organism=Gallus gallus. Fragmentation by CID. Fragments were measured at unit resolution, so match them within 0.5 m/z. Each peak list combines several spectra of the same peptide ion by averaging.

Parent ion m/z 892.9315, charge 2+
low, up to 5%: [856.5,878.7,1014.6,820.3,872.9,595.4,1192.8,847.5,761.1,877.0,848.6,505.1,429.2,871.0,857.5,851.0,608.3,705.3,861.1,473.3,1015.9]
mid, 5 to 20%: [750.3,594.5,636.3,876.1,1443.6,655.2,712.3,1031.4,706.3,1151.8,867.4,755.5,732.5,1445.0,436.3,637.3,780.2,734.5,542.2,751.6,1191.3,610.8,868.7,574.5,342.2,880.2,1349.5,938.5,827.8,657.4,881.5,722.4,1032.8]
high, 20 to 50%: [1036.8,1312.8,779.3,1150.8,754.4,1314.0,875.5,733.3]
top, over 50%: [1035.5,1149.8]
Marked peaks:
436.3	y4
594.5	y6
754.4	y7
867.4	y8
938.5	y9
1035.5	y10
1149.8	y11
1312.8	y12
1443.6	y13
779.3	y14^2+
342.2	b3
473.3	b4
636.3	b5
750.3	b6
847.5	b7
1031.4	b9
1349.5	b12
732.5	b6-H2O
733.3	b6-NH3
1014.6	b9-NH3
608.3	a5
595.4	y6 iso1
755.5	y7 iso1
1150.8	y11 iso1
1314.0	y12 iso1
Likeliest peptide: VELMYNPALC(cam)SASTTK
Match confidence: secure, 99%
Mods: carbamidomethylation on C10; Elemental formula: C76H125N19O26S2; Monoisotopic mass: 1783.8485 Da; Intensity explained: 62%; Backbone bonds with an ion: 10 of 15; Residues whose order the peaks leave open: V1-E2, S11-A12, S13-K16